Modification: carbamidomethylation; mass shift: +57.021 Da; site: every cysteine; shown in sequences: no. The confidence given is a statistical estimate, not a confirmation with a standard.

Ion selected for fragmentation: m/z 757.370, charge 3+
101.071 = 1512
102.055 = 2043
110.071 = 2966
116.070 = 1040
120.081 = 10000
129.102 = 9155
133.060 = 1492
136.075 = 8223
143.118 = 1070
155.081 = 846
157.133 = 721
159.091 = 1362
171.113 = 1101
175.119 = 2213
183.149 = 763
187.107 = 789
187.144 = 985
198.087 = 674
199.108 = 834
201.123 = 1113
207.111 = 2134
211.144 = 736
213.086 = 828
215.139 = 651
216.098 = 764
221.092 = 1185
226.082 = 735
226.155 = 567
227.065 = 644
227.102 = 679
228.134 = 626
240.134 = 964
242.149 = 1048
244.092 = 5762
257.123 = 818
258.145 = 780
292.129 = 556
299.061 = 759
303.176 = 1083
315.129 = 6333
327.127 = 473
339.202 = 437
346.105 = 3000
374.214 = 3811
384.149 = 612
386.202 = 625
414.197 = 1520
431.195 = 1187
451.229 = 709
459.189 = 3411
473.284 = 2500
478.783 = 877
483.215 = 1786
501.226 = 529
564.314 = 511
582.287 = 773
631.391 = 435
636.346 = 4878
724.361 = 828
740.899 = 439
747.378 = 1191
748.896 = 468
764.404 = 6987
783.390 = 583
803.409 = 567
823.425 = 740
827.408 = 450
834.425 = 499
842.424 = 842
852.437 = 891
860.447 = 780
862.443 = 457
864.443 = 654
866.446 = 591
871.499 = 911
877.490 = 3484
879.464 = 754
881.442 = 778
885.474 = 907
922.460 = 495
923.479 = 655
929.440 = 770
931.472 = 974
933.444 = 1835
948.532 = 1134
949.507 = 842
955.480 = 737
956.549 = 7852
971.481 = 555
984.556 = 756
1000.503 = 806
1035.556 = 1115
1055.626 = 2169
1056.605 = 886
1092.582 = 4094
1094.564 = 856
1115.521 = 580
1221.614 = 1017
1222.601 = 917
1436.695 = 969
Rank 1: DQAVSVSFGGTEGSALQYVAQR
Estimated confidence: confident
Modifications: none
Bond coverage: 16 of 21
Source protein: CRS1C-3 (Defa39, Q9D848)
Protein positions: 39-60
Measured neutral mass: 2269.088 Da
What each peak is:
Q immonium	101.071
E immonium	102.055
F immonium	120.081
Y immonium	136.075
int(AV-CO)	143.118
int(AV)	171.113
y(1)	175.119
int(VS)	187.107
a(2)	216.098
b(2)-H2O	226.082
b(2)-NH3	227.065
int(AVS-H2O)	240.134
int(LQ)	242.149
b(2)	244.092
int(AVS)	258.145
int(QY)	292.129
y(2)	303.176
b(3)	315.129
y(3)	374.214
a(4)	386.202
b(4)	414.197
y(4)	473.284
b(5)-H2O	483.215
b(5)	501.226
b(6)-H2O	582.287
y(5)	636.346
y(6)-NH3	747.378
y(6)	764.404
y(15)-H2O 2+	783.390
y(7)	877.490
y(8)	948.532
y(9)	1035.556
y(10)	1092.582
y(11)	1221.614
y(14)	1436.695

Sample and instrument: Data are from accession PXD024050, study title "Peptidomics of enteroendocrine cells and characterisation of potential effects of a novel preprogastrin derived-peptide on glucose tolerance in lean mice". Organism: Mus musculus. Note that the peptides were measured with no protease digestion. MS used: Q Exactive.